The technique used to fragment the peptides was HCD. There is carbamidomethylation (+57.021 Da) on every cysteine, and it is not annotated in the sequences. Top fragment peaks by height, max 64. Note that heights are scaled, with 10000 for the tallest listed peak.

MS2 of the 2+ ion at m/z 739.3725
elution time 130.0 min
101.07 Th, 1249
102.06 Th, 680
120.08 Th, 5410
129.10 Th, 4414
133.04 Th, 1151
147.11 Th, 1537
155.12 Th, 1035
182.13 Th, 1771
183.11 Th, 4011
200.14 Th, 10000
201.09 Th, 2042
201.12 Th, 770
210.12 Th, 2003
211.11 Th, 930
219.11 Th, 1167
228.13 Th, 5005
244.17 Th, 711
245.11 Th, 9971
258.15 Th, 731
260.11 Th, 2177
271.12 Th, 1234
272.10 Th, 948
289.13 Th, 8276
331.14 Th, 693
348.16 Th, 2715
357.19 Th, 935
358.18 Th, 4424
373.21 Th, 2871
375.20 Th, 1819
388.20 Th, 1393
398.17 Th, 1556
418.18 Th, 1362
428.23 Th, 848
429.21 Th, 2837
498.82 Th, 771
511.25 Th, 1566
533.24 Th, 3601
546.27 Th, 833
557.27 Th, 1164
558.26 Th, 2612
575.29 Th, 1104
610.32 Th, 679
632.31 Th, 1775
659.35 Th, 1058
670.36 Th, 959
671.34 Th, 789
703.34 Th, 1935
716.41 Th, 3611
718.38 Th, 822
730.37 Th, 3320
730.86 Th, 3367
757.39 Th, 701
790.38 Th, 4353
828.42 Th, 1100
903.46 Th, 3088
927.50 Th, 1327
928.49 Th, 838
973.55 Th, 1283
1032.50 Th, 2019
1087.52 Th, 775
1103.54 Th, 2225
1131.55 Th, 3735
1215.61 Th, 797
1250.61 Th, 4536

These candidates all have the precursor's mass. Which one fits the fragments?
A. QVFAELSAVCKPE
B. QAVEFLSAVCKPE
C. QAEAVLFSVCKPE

Option: A; peptide: QVFAELSAVCKPE. Series b and y, matched ions: 13 for A, 8 for B and 4 for C.

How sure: almost certain
What each peak is: 245.11 y_2, 373.21 y_3, 533.24 y_4, 632.31 y_5, 703.34 y_6, 790.38 y_7, 903.46 y_8, 1032.50 y_9, 1103.54 y_10, 1250.61 y_11, 228.13 b_2, 375.20 b_3, 575.29 b_5, 210.12 b_2-H2O, 211.11 b_2-NH3, 357.19 b_3-H2O, 358.18 b_3-NH3, 428.23 b_4-H2O, 429.21 b_4-NH3, 557.27 b_5-H2O, 558.26 b_5-NH3, 670.36 b_6-H2O, 671.34 b_6-NH3, 757.39 b_7-H2O, 828.42 b_8-H2O, 927.50 b_9-H2O, 928.49 b_9-NH3, 1087.52 b_10-H2O, 101.07 a_1, 200.14 a_2, 730.37 prec-H2O++, 730.86 prec-NH3++, 183.11 LS-H2O internal, 201.09 AE internal, 201.12 LS internal, 219.11 FA internal, 258.15 SAV internal, 260.11 VC internal, 289.13 CK internal, 331.14 AVC internal, 348.16 FAE internal, 388.20 VCK internal, 418.18 SAVC internal, 102.06 imm. E, 120.08 imm. F, 133.04 imm. C(cam)